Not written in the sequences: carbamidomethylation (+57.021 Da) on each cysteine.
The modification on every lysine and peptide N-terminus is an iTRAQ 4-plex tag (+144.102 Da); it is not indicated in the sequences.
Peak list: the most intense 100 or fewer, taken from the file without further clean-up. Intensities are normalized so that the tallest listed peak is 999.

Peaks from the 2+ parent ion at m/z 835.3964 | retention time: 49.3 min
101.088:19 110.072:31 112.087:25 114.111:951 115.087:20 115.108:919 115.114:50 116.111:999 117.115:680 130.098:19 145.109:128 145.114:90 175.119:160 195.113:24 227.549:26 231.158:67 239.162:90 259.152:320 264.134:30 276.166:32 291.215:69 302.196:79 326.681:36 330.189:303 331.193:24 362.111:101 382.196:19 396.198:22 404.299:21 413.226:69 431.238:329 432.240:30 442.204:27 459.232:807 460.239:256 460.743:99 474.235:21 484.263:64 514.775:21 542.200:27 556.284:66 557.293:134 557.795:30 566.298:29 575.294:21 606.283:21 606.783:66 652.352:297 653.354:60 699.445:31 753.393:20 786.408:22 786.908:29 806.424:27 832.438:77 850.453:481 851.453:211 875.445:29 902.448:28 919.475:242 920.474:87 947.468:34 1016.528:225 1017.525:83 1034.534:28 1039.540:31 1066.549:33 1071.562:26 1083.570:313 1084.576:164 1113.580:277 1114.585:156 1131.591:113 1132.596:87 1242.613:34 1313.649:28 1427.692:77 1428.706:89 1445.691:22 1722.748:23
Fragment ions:
175.119,y1 +R
276.166,y2 +T
413.226,y3 +H
484.263,y4 +A
652.352,y6 +PA
753.393,y7 +T
850.453,y8 +P
606.283,y11++ +PPS(ph)
259.152,b1 +N
330.189,b2 +A
459.232,b3 +E
556.284,b4 +P
396.198,y3-NH3
832.438,y8-H2O
919.475,y9-H3PO4
1016.528,y10-H3PO4
1113.580,y11-H3PO4
557.293,y11-H3PO4++
1242.613,y12-H3PO4
1313.649,y13-H3PO4
442.204,b3-NH3
231.158,a1
302.196,a2
431.238,a3
786.408,parent-H3PO4++
195.113,int. PP
362.111,int. PPS(ph)
575.294,int. PTPAAH
110.072,H immonium
112.087,R-NH3 immonium
145.109,cleaved tag
114.111,tag reporter
115.108,tag reporter
115.114,tag reporter
116.111,tag reporter
117.115,tag reporter
331.193,b2 isotope
432.240,a3 isotope
460.239,b3 isotope
557.795,y11-H3PO4++ isotope
653.354,y6 isotope
786.908,parent-H3PO4++ isotope
851.453,y8 isotope
920.474,y9-H3PO4 isotope
1017.525,y10-H3PO4 isotope
1114.585,y11-H3PO4 isotope
Likeliest peptide: NAEPPS(ph)PTPAAHTR
Confidence: near certain
Monoisotopic mass: 1668.7743 Da | Precursor error: +2.4 ppm | Share of listed intensity explained: 83% | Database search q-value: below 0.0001 | Protein's organism: Mus musculus

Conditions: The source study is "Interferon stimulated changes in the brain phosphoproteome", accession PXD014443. Organism(s): Mus musculus. Recorded for this sample: material: primary astrocytes; extract: singly phosphorylated peptides; fraction: 2. The proteins underwent trypsin digestion. Tandem mass spectra were obtained on Q Exactive.